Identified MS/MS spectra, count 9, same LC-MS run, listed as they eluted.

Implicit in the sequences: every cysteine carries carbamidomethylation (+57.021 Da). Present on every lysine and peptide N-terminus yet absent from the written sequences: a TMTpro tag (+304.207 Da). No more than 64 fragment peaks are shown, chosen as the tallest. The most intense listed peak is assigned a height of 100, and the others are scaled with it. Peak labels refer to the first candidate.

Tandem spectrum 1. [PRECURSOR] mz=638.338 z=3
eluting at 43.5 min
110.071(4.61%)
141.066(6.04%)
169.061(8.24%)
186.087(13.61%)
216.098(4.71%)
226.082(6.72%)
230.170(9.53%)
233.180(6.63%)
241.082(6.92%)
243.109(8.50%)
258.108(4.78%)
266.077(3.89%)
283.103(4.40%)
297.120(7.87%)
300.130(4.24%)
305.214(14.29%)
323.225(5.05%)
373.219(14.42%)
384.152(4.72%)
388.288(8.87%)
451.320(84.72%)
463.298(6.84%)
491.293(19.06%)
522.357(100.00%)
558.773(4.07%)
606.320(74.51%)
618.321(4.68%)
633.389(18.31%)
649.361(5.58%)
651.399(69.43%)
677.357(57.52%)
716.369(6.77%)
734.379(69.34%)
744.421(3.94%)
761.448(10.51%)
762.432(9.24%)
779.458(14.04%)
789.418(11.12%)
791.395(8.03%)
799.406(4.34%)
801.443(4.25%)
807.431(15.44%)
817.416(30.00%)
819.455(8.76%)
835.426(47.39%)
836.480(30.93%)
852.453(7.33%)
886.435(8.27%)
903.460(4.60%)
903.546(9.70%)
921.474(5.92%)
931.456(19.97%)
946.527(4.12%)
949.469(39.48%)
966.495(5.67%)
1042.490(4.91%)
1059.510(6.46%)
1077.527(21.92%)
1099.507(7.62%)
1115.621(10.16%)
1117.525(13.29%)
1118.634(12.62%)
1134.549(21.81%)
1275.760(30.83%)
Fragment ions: 451.320: y1 | 522.357: y2 | 651.399: y3 | 779.458: y4 | 836.480: y5 | 491.293: b1 | 606.320: b2 | 677.357: b3 | 734.379: b4 | 835.426: b5 | 949.469: b6 | 1077.527: b7 | 1134.549: b8 | 633.389: y3-H2O | 761.448: y4-H2O | 762.432: y4-NH3 | 819.455: y5-NH3 | 946.527: y6-H2O | 716.369: b4-H2O | 817.416: b5-H2O | 931.456: b6-H2O | 1059.510: b7-H2O | 1117.525: b8-NH3 | 463.298: a1 | 649.361: a3 | 807.431: a5 | 921.474: a6 | 186.087: QG internal | 216.098: TN internal | 243.109: NQ internal | 258.108: QE internal | 300.130: NQG internal | 305.214: tag ion
Plausible peptides:
1. WDAGTNQGQEAK (99%)
PTMs: only the fixed ones

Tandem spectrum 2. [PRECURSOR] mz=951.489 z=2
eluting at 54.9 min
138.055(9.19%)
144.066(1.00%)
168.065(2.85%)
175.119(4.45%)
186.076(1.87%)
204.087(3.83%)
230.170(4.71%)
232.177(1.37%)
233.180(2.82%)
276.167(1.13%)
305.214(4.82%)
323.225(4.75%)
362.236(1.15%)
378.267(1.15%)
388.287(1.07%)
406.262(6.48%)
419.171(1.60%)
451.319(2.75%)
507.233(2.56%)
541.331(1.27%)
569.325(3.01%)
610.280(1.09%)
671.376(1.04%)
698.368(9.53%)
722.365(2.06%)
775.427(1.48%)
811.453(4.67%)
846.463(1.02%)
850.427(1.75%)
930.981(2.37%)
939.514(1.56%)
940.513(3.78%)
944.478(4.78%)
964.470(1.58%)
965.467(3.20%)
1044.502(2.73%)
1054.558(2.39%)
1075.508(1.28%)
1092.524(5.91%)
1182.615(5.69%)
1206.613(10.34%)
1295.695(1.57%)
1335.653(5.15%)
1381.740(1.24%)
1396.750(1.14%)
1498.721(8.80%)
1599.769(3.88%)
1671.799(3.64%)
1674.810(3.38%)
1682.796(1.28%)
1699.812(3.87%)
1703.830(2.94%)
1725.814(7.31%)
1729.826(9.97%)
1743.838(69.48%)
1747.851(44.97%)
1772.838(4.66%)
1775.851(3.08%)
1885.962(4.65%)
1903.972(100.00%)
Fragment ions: 175.119: y1 | 276.167: y2 | 507.233: y4 | 406.262: b1 | 569.325: b2 | 698.368: b3 | 811.453: b4 | 939.514: b5 | 419.171: y3-NH3 | 378.267: a1 | 541.331: a2 | 305.214: tag ion
Plausible peptides:
1. TYELQNQLTACTR (90%)
PTMs: only the fixed ones | Species: Rattus norvegicus

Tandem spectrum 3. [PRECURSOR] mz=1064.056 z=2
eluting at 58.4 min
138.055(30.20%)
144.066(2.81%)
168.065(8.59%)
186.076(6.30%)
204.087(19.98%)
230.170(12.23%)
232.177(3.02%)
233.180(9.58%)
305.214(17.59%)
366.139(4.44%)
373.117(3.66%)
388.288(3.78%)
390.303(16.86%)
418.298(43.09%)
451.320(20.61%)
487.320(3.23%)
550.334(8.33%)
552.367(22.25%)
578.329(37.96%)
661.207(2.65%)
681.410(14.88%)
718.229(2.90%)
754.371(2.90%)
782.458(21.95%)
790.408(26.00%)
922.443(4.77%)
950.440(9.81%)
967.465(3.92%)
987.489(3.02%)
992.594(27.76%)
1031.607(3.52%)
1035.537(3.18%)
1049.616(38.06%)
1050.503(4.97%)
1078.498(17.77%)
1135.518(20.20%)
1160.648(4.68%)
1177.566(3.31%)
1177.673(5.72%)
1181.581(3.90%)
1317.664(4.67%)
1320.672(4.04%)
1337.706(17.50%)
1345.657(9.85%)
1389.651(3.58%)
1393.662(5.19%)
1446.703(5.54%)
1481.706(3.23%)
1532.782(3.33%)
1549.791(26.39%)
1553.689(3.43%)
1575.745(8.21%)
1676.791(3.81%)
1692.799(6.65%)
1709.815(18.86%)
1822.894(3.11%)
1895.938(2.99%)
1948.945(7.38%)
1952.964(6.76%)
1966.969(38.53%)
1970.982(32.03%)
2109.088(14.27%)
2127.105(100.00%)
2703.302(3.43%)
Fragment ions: 451.320: y1 | 552.367: y2 | 681.410: y3 | 782.458: y4 | 992.594: y6 | 1049.616: y7 | 1177.673: y8 | 1337.706: y9 | 1549.791: y11 | 1709.815: y12 | 418.298: b1 | 578.329: b2 | 790.408: b4 | 950.440: b5 | 1078.498: b6 | 1135.518: b7 | 1345.657: b9 | 1446.703: b10 | 1575.745: b11 | 1676.791: b12 | 1031.607: y7-H2O | 1160.648: y8-NH3 | 1320.672: y9-NH3 | 1692.799: y12-NH3 | 390.303: a1 | 550.334: a2 | 922.443: a5 | 1050.503: a6 | 1317.664: a9 | 2127.105: p | 373.117: CPD internal | 305.214: tag ion
Plausible peptides:
1. ICPDCQGPLTETK (99%)
PTMs: only the fixed ones | Species: Rattus norvegicus

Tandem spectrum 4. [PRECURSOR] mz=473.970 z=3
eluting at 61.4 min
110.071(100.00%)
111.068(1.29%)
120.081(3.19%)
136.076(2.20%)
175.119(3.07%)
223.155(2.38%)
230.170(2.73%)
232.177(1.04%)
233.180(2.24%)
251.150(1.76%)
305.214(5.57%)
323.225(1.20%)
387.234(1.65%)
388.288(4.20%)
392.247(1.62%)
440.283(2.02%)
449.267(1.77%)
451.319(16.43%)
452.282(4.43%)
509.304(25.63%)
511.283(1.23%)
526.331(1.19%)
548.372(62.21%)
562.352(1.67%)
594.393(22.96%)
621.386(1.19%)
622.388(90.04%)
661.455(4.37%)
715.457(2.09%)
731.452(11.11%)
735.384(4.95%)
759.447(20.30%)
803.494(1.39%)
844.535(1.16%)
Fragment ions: 451.319: y1 | 548.372: y2 | 661.455: y3 | 452.282: b1 | 509.304: b2 | 622.388: b3 | 759.447: b4 | 594.393: a3 | 731.452: a4 | 223.155: LH-CO internal | 251.150: LH internal | 110.071: imm(H) | 120.081: imm(F) | 305.214: tag ion
Plausible peptides:
1. FGLHLPK (99%)
PTMs: only the fixed ones | Species: Rattus norvegicus

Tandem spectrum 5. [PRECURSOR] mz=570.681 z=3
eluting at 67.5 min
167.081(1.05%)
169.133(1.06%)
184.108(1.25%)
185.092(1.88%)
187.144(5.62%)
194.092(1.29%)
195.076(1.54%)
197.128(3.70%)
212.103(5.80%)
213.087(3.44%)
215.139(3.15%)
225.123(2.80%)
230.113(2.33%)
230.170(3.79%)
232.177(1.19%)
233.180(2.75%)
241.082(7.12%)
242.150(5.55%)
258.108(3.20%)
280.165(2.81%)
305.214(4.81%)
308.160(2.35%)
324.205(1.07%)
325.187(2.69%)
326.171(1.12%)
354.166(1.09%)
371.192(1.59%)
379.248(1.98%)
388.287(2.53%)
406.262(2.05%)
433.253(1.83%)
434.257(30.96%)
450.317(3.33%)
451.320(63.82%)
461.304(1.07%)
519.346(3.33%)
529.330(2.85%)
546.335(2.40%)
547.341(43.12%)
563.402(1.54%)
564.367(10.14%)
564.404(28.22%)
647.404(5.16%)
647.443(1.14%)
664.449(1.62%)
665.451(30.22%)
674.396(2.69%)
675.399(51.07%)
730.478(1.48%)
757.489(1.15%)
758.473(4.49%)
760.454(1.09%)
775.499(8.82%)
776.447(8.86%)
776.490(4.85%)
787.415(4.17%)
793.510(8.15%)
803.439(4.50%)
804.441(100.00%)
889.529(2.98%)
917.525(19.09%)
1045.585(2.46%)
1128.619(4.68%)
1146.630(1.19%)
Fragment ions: 451.320: y1 | 564.404: y2 | 665.451: y3 | 793.510: y4 | 434.257: b1 | 547.341: b2 | 675.399: b3 | 804.441: b4 | 917.525: b5 | 1045.585: b6 | 1146.630: b7 | 647.443: y3-H2O | 775.499: y4-H2O | 776.490: y4-NH3 | 529.330: b2-H2O | 787.415: b4-NH3 | 1128.619: b7-H2O | 406.262: a1 | 519.346: a2 | 647.404: a3 | 776.447: a4 | 889.529: a5 | 187.144: TI-CO internal | 197.128: TI-H2O internal | 212.103: QT-H2O internal | 215.139: TI internal | 230.113: QT internal | 242.150: LQ internal | 258.108: QE internal | 371.192: LQE internal | 305.214: tag ion
Plausible peptides:
1. ELQELQTIK (99%)
PTMs: only the fixed ones | Species: Rattus norvegicus

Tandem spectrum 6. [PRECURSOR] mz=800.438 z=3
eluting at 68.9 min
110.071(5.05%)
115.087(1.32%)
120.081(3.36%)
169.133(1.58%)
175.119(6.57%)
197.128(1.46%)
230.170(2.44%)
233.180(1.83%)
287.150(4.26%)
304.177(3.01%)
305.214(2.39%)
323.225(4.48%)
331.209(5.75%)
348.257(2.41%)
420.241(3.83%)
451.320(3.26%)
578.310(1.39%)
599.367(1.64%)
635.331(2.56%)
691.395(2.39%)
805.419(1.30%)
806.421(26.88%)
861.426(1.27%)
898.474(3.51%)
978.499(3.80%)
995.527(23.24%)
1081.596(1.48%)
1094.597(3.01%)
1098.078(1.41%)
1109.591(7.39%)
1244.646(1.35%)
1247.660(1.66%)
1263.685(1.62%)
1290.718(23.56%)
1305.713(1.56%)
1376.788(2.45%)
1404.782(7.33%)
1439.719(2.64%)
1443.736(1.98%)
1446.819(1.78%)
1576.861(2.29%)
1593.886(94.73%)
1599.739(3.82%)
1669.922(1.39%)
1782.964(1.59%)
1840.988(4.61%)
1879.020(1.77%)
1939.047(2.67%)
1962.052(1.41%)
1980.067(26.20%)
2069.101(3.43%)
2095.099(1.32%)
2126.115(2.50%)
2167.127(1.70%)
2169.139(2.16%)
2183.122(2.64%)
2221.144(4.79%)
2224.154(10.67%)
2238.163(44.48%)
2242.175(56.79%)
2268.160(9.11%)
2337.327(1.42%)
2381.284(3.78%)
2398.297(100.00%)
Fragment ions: 175.119: y1 | 331.209: y3 | 898.474: y9 | 995.527: y10 | 1094.597: y11 | 1290.718: y13 | 1446.819: y14 | 1593.886: y15 | 1879.020: y18 | 1980.067: y19 | 420.241: b1 | 578.310: b3 | 691.395: b4 | 806.421: b5 | 1109.591: b7 | 1305.713: b9 | 1404.782: b10 | 1669.922: b13 | 1840.988: b15 | 2069.101: b17 | 2126.115: b18 | 978.499: y10-NH3 | 1576.861: y15-NH3 | 1962.052: y19-H2O | 1081.596: a7 | 1376.788: a10 | 169.133: PV-CO internal | 197.128: PV internal | 304.177: FR internal | 120.081: imm(F) | 305.214: tag ion
Plausible peptides:
1. DTGLDFRPVVPPANGVEGVR (99%)
PTMs: only the fixed ones

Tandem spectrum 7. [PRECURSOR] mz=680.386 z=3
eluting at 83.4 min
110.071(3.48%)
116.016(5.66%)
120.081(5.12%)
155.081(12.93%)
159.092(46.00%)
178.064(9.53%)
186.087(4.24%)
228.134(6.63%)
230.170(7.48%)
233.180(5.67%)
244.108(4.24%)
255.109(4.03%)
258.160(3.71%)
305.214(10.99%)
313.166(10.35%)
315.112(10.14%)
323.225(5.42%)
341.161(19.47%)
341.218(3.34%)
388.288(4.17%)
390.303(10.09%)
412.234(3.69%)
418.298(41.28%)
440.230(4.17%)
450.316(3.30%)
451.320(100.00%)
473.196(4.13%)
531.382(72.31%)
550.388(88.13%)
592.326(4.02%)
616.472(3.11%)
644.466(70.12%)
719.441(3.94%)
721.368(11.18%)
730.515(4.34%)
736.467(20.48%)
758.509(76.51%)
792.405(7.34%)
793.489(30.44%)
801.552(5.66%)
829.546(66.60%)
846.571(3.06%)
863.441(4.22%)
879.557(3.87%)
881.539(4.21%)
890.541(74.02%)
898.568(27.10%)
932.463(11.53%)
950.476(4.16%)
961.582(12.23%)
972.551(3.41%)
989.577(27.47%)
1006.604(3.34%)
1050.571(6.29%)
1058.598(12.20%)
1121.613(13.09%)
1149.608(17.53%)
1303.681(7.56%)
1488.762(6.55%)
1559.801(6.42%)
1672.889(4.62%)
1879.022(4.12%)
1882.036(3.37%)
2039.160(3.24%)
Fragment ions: 451.320: y1 | 550.388: y2 | 736.467: y3 | 793.489: y4 | 890.541: y5 | 1050.571: y6 | 418.298: b1 | 531.382: b2 | 644.466: b3 | 758.509: b4 | 829.546: b5 | 989.577: b6 | 1149.608: b7 | 1303.681: b9 | 719.441: y3-NH3 | 972.551: b6-NH3 | 390.303: a1 | 616.472: a3 | 730.515: a4 | 801.552: a5 | 961.582: a6 | 1121.613: a7 | 155.081: PG internal | 186.087: NA internal | 228.134: LN internal | 244.108: GW internal | 315.112: CPG internal | 341.161: PGW internal | 341.218: LLN internal | 440.230: PGWV internal | 159.092: imm(W) | 305.214: tag ion
Plausible peptides:
1. ILLNACCPGWVK (99%)
PTMs: only the fixed ones | Species: Rattus norvegicus

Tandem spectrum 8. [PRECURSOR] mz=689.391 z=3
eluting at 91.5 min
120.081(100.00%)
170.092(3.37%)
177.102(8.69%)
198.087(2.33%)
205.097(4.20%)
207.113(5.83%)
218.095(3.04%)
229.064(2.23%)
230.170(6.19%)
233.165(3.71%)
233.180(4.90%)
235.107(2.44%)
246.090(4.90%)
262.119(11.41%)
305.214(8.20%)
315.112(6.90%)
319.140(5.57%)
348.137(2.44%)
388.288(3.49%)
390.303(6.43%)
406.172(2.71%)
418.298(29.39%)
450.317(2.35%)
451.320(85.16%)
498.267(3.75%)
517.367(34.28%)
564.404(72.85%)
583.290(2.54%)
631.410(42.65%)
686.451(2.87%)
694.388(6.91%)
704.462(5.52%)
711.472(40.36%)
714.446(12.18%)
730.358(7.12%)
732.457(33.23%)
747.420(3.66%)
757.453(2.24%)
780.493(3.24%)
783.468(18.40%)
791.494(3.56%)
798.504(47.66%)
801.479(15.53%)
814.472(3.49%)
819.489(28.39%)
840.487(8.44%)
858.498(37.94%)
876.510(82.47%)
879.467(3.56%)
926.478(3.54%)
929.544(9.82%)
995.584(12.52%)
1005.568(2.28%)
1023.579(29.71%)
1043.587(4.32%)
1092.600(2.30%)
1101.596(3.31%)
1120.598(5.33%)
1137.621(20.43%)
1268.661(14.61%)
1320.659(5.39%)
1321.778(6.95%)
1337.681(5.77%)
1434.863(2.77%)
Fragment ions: 451.320: y1 | 564.404: y2 | 711.472: y3 | 798.504: y4 | 929.544: y5 | 1043.587: y6 | 418.298: b1 | 517.367: b2 | 631.410: b3 | 732.457: b4 | 819.489: b5 | 876.510: b6 | 1023.579: b7 | 1137.621: b8 | 1268.661: b9 | 780.493: y4-H2O | 714.446: b4-H2O | 801.479: b5-H2O | 858.498: b6-H2O | 1005.568: b7-H2O | 1120.598: b8-NH3 | 1337.681: b10-H2O | 390.303: a1 | 704.462: a4 | 791.494: a5 | 995.584: a7 | 177.102: GF-CO internal | 205.097: GF internal | 207.113: SF-CO internal | 218.095: NM-CO internal | 235.107: SF internal | 246.090: NM internal | 262.119: FN internal | 319.140: GFN internal | 406.172: SGFN internal | 120.081: imm(F) | 305.214: tag ion
Plausible peptides:
1. LVNTSGFNMSFLK (99%)
PTMs: only the fixed ones

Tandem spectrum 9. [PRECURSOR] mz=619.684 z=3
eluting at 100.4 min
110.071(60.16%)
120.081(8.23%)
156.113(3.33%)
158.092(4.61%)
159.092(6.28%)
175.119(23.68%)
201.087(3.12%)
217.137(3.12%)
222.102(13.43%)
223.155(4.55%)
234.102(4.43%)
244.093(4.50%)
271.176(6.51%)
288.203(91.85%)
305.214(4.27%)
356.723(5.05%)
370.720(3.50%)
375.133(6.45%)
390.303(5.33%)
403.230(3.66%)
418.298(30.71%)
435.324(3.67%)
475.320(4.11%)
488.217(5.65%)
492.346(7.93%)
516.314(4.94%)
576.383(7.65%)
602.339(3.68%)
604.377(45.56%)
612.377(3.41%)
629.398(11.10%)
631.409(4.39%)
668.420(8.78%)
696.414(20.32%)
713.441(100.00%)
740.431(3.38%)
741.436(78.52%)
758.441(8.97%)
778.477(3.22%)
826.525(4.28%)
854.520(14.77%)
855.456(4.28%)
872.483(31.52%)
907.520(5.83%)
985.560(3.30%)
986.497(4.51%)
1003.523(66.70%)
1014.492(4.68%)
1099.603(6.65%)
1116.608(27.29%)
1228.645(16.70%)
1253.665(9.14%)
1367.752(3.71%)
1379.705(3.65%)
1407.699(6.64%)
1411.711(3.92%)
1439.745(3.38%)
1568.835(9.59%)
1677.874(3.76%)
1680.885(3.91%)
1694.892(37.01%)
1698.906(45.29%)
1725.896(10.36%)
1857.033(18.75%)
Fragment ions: 175.119: y1 | 288.203: y2 | 403.230: y3 | 516.314: y4 | 629.398: y5 | 758.441: y6 | 872.483: y7 | 1003.523: y8 | 1116.608: y9 | 1253.665: y10 | 1439.745: y11 | 418.298: b1 | 604.377: b2 | 741.436: b3 | 854.520: b4 | 985.560: b5 | 1099.603: b6 | 1228.645: b7 | 158.092: y1-NH3 | 271.176: y2-NH3 | 612.377: y5-NH3 | 740.431: y6-H2O | 370.720: y6-H2O²⁺ | 855.456: y7-NH3 | 986.497: y8-NH3 | 390.303: a1 | 576.383: a2 | 713.441: a3 | 826.525: a4 | 1857.033: p | 244.093: NE internal | 375.133: MNE internal | 488.217: IMNE internal | 110.071: imm(H) | 159.092: imm(W) | 305.214: tag ion
Plausible peptides:
1. LWHIMNEILDLR (99%)
PTMs: only the fixed ones | Species: Rattus norvegicus

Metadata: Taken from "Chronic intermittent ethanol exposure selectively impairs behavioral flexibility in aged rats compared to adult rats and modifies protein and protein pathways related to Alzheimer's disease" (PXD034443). Source species: Rattus norvegicus. The protein sample was treated with trypsin for digestion. Spectra from Q Exactive HF.